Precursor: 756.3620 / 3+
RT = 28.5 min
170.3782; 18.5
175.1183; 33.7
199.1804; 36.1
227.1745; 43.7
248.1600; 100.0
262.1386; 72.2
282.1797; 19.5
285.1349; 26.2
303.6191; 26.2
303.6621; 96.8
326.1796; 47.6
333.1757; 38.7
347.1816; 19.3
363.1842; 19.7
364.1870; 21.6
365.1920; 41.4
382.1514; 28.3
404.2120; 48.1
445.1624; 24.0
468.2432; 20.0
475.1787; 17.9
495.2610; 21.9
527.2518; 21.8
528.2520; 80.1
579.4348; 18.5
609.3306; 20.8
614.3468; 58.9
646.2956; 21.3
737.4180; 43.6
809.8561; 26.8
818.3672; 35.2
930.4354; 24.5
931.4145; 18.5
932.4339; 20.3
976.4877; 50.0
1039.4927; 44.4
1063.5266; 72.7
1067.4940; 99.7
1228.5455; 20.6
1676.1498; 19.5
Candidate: IREEELC[Carbamidomethyl]HHSSSSTPLAADK
Probability: 90%
Also possible: none
PTMs: carbamidomethylation on C7; Theoretical neutral mass: 2266.0648 Da; Precursor error: -0.3 ppm; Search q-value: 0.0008; Protein: Nuclear envelope pore membrane protein POM 121C (POM121C, A8CG34); Protein's organism: Homo sapiens
Annotation:
* 262.1386 = y2
* 333.1757 = y3
* 404.2120 = y4
* 614.3468 = y6
* 976.4877 = y10
* 1063.5266 = y11
* 930.4354 = b7
* 1067.4940 = b8
* 646.2956 = b10++
* 932.4339 = b16++
* 818.3672 = b14-H2O++
* 1039.4927 = a8
* 282.1797 = internal PLA
* 468.2432 = internal PLAAD

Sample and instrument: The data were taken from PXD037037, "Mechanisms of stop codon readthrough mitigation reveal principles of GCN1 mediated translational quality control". Species in the dataset: Caenorhabditis elegans and Homo sapiens. Proteolysis: trypsin. Recorded with HCD fragmentation (instrument: Q Exactive HF).